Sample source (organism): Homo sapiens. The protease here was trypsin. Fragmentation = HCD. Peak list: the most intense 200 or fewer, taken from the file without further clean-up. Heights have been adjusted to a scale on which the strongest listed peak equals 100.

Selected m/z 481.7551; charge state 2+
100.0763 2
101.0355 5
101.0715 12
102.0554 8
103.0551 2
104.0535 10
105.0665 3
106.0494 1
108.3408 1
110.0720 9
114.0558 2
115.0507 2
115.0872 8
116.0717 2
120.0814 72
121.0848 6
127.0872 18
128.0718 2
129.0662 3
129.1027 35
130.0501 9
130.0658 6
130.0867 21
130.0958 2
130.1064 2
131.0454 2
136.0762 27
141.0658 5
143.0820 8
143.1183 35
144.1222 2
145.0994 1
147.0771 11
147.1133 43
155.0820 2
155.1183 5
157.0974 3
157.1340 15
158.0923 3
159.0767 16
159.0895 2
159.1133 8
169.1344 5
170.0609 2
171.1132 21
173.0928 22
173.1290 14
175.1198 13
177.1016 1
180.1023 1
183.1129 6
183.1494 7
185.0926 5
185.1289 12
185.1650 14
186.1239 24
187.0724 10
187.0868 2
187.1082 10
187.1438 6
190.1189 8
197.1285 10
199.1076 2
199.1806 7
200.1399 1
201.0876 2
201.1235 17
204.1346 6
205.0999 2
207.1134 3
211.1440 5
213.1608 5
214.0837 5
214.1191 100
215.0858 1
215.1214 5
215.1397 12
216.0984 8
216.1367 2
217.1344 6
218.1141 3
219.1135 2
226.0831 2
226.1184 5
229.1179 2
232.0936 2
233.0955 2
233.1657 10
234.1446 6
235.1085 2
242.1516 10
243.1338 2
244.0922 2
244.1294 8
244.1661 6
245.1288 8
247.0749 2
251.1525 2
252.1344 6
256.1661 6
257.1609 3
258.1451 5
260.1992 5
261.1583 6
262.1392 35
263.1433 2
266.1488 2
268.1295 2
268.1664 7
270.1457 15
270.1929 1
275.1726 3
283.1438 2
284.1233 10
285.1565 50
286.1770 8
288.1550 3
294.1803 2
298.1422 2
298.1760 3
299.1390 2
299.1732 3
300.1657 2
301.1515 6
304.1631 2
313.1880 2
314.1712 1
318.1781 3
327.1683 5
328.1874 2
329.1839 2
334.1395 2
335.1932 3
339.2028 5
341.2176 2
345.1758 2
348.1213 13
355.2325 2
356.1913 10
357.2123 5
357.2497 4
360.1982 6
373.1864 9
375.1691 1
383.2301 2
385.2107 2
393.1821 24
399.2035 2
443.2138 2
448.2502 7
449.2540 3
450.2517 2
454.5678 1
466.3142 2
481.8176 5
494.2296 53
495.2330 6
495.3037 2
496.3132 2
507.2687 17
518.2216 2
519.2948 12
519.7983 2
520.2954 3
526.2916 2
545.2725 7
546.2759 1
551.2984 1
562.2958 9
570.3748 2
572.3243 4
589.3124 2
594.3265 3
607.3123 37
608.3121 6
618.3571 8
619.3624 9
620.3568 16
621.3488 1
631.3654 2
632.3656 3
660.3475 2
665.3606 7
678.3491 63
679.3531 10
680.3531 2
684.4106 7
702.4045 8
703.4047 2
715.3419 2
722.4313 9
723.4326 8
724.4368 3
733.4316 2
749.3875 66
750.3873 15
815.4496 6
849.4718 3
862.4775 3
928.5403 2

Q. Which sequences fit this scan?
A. [+43.0058]-GLAAITMDK - near certain

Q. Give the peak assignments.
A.
mz,ion
101.04,b1
104.05,imm. M
129.10,y1-H2O
130.09,y1-NH3
147.11,y1
186.12,a2
214.12,b2
215.12,b2 M+1
244.13,y2-H2O
256.17,internal-LAA
257.16,a3
262.14,y2
263.14,y2 M+1
268.17,internal-AIT-H2O
285.16,b3
286.18,internal-AIT
304.16,y5^2+
348.12,internal-TMD
356.19,b4
357.21,internal-AAIT
375.17,y3-H2O
393.18,y3
494.23,y4
495.23,y4 M+1
607.31,y5
608.31,y5 M+1
660.35,y6-H2O
678.35,y6
679.35,y6 M+1
680.35,y6 M+2
749.39,y7
750.39,y7 M+1
862.48,y8